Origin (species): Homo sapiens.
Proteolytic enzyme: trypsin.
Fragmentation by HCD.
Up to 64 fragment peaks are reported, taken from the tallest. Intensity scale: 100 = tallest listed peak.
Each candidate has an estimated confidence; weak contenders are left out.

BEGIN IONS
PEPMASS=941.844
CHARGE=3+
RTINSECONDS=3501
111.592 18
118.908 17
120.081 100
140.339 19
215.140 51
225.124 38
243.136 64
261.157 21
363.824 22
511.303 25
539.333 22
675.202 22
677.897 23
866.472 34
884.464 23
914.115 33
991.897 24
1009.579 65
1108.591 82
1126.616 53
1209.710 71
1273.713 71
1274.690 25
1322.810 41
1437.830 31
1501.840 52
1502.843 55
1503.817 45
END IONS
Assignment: [Acetyl]-SLIGVRNENTFLDLTVQQIEHLNK
Chance of being right: 0.60
Peaks accounted for: 120.081 (imm(F)) | 215.140 (a2) | 225.124 (b2-H2O) | 243.136 (b2) | 261.157 (y2) | 511.303 (y4) | 1108.591 (y9)